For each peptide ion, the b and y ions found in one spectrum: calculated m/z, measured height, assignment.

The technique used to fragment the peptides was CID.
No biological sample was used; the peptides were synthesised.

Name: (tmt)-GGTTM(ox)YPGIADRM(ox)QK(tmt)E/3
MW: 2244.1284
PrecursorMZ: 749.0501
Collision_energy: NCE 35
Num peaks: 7
468.760 75 y5++
693.344 25 b5
695.372 25 y10++
780.412 25 y4
856.407 50 b6
979.979 100 y15++
1309.630 75 b11

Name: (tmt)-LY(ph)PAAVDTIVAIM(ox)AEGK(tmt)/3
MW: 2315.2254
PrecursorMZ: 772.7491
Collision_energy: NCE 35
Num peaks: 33
317.192 3 y4++
343.254 14 b1
376.276 82 y1
390.710 3 y5++
433.297 75 y2
447.252 5 y6++
482.770 3 y7++
532.305 15 y8++
562.340 57 y3
586.284 13 b2
633.377 52 y4
639.370 4 y10++
683.337 12 b3
696.884 4 y11++
746.418 53 y12++
754.374 100 b4
780.412 26 y5
817.455 4 y14++
825.411 9 b5
865.982 5 y15++
893.496 21 y6
924.479 11 b6
964.534 19 y7
987.496 3 y16++
1039.506 8 b7
1063.602 14 y8
1140.554 5 b8
1176.686 2 y9
1253.638 9 b9
1277.734 1 y10
1352.706 26 b10
1423.744 8 b11
1536.828 12 b12

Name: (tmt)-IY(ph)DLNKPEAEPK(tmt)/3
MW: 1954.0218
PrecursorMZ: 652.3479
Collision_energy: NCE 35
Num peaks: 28
237.168 1 y2++
301.689 1 y3++
343.254 3 b1
376.276 21 y1
401.729 3 y5++
450.255 100 y6++
473.328 94 y2
514.303 32 y7++
528.770 90 b6++
571.324 36 y8++
577.296 11 b7++
586.284 7 b2
602.371 22 y3
627.866 16 y9++
641.818 31 b8++
673.408 15 y4
677.336 23 b9++
685.380 12 y10++
701.311 8 b3
741.858 76 b10++
790.384 4 b11++
802.451 4 y5
806.895 10 y11++
814.395 1 b4
899.504 78 y6
928.438 1 b5
1027.599 1 y7
1056.533 39 b6

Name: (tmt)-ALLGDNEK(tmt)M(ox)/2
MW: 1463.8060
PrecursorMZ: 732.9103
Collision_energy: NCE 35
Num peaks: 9
301.207 20 b1
414.291 40 b2
527.375 40 b3
650.387 80 b8++
699.424 100 b5
766.397 60 y4
938.445 40 y6
942.509 20 b7
1051.529 20 y7

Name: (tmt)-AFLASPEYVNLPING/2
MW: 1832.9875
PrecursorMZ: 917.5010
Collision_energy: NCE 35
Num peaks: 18
301.207 4 b1
400.219 49 y4
448.276 1 b2
513.303 5 y5
561.360 2 b3
627.346 8 y6
632.397 7 b4
719.429 15 b5
726.414 5 y7
889.478 9 y8
945.524 5 b7
1108.588 8 b8
1115.573 8 y10
1202.605 3 y11
1207.656 19 b9
1273.642 2 y12
1321.699 7 b10
1434.783 100 b11

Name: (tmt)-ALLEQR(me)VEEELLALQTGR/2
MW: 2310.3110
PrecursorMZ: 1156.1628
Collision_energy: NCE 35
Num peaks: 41
333.188 1 y3
414.291 24 b2
461.247 6 y4
527.375 33 b3
574.331 12 y5
645.368 19 y6
656.418 54 b4
679.370 1 y12++
720.898 20 b10++
758.452 17 y7
764.428 6 y13++
777.440 35 b11++
784.477 26 b5
828.457 100 y14++
833.982 64 b12++
869.501 58 b13++
871.536 68 y8
892.979 6 y15++
926.043 15 b14++
949.521 7 y16++
954.593 14 b6
990.072 18 b15++
1000.579 69 y9
1006.063 8 y17++
1040.596 9 b16++
1053.662 10 b7
1069.107 23 b17++
1129.621 77 y10
1182.704 50 b8
1258.664 26 y11
1311.747 53 b9
1357.732 46 y12
1440.790 46 b10
1527.849 2 y13
1553.874 11 b11
1655.907 11 y14
1666.958 21 b12
1737.995 24 b13
1784.950 1 y15
1851.079 17 b14
1979.137 8 b15

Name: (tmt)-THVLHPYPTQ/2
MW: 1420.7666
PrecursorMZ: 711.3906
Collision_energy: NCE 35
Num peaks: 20
248.124 4 y2
331.218 2 b1
345.177 47 y3
409.248 22 b5++
457.774 7 b6++
468.277 6 b2
508.240 7 y4
539.306 48 b7++
567.345 20 b3
587.832 6 b8++
605.293 46 y5
638.356 12 b9++
680.429 50 b4
742.352 6 y6
817.488 100 b5
855.436 3 y7
914.541 3 b6
954.504 2 y8
1077.604 66 b7
1091.563 3 y9

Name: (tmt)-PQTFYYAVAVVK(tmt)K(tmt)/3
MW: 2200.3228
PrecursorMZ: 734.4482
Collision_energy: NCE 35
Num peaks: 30
327.223 5 b1
367.270 15 y2++
376.276 100 y1
416.805 22 y3++
455.282 12 b2
466.339 25 y4++
501.857 35 y5++
551.392 30 y6++
556.329 20 b3
586.910 35 y7++
668.442 35 y8++
703.398 62 b4
749.974 22 y9++
823.508 12 y10++
832.602 83 y3
866.461 48 b5
874.032 20 y11++
913.534 58 b12++
931.670 45 y4
938.061 30 y12++
1002.708 62 y5
1029.524 25 b6
1100.561 30 b7
1101.776 27 y6
1172.813 10 y7
1199.630 12 b8
1270.667 10 b9
1335.876 5 y8
1369.735 5 b10
1468.804 2 b11

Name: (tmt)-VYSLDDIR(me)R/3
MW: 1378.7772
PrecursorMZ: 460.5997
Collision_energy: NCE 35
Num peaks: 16
173.121 1 y2++
175.119 13 y1
229.664 100 y3++
287.177 47 y4++
329.239 4 b1
345.236 4 y2
444.749 2 y7++
492.302 4 b2
526.280 4 y8++
573.347 1 y4
579.334 9 b3
603.340 13 b8++
692.418 3 b4
807.445 24 b5
922.472 36 b6
1035.556 1 b7

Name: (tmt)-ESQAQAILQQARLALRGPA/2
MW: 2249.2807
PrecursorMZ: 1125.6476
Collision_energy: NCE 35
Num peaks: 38
359.213 3 b1
400.230 2 y4
446.245 2 b2
513.314 3 y5
574.303 7 b3
584.352 3 y6
645.341 12 b4
697.436 7 y7
739.452 2 y14++
773.399 20 b5
777.433 3 b12++
803.481 5 y15++
833.976 7 b13++
839.000 8 y16++
844.436 23 b6
853.537 3 y8
869.494 12 b14++
903.029 5 y17++
924.574 10 y9
926.036 10 b15++
946.545 83 y18++
957.520 20 b7
1004.087 32 b16++
1032.597 17 b17++
1052.632 5 y10
1070.604 13 b8
1081.124 100 b18++
1180.691 3 y11
1198.663 7 b9
1293.775 3 y12
1326.721 5 b10
1397.759 3 b11
1477.896 3 y14
1553.860 3 b12
1666.944 2 b13
1676.992 2 y16
1737.981 2 b14
1851.065 3 b15